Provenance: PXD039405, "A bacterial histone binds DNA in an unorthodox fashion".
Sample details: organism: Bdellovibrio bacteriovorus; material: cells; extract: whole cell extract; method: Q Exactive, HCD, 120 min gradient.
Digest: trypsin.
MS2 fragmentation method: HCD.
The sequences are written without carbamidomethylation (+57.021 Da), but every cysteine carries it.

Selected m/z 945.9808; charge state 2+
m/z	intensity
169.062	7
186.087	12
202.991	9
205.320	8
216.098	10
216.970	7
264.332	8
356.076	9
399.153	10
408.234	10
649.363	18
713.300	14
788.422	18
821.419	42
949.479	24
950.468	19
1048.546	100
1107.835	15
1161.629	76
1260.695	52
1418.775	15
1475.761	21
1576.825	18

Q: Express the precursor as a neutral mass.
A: Mass (neutral) 1889.947 Da, computed as (m/z − 1.00728) × 2.

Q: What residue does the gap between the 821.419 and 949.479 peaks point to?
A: A gap of 128.060 fits glutamine (Q), residue mass 128.059.

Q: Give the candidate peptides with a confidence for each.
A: ANETGGTVIVQGDRPLTY [0.99]

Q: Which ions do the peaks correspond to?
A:
ion	m/z
y5	649.363
y7	821.419
y8	949.479
y9	1048.546
y10	1161.629
y11	1260.695
y13	1418.775
y14	1475.761
y15	1576.825
b2	186.087
b2-NH3	169.062
b4-NH3	399.153
b8-NH3	713.300
internal TGG	216.098